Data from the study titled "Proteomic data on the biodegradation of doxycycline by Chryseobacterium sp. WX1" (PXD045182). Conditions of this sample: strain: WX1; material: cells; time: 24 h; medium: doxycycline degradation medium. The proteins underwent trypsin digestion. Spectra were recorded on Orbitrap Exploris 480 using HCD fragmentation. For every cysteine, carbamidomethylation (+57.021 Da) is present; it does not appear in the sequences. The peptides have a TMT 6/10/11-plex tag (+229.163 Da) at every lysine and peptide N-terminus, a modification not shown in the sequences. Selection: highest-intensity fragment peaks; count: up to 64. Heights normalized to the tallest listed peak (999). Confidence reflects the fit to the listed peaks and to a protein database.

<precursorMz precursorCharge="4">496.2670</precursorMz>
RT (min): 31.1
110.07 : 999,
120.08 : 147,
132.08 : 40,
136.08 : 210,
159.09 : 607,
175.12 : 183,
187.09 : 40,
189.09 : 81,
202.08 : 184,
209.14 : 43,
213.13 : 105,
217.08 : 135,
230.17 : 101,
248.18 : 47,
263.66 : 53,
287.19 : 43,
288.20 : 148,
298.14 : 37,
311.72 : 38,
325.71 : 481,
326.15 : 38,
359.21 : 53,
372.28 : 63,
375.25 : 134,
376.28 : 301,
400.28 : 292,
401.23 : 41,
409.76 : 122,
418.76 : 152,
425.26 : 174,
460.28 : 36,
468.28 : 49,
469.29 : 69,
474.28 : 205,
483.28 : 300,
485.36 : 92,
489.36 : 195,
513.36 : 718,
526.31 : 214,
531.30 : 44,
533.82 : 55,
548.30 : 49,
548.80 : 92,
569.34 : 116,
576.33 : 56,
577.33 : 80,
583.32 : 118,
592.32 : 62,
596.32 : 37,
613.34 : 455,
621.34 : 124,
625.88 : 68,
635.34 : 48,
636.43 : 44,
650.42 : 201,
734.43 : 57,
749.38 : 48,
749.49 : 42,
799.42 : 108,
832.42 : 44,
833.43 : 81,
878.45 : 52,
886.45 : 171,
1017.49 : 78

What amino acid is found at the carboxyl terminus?
The residue is arginine (R).

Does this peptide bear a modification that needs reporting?
No modification to report.

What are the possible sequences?
1. GLIHVSEMSWSTHLR	0.99

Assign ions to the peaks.
175.12 [y1]; 288.20 [y2]; 425.26 [y3]; 213.13 [y3^2]; 526.31 [y4]; 263.66 [y4^2]; 613.34 [y5]; 799.42 [y6]; 886.45 [y7]; 1017.49 [y8]; 287.19 [b1]; 400.28 [b2]; 513.36 [b3]; 650.42 [b4]; 325.71 [b4^2]; 749.49 [b5]; 375.25 [b5^2]; 418.76 [b6^2]; 483.28 [b7^2]; 548.80 [b8^2]; 592.32 [b9^2]; 596.32 [y5-NH3]; 409.76 [b6-H2O^2]; 474.28 [b7-H2O^2]; 583.32 [b9-H2O^2]; 372.28 [a2]; 485.36 [a3]; 189.09 [ST internal]; 217.08 [SE internal]; 326.15 [STH internal]; 110.07 [immonium H]; 159.09 [immonium W]; 230.17 [whole tag]

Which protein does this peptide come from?
Small ribosomal subunit protein bS1 (EG352_22115, A0A1Z3VXW2, Chryseobacterium indologenes), residues 333 to 347 (other genes whose proteins hold it: 3).

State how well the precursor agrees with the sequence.
Using the theoretical m/z of 496.2674, one obtains an error of -0.9 ppm.

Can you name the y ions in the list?
y1, y2, y3, y4, y5, y6, y7 and y8.

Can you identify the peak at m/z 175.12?
Ion y1 is the peak at m/z 175.12: the last residue (R), charge 1+.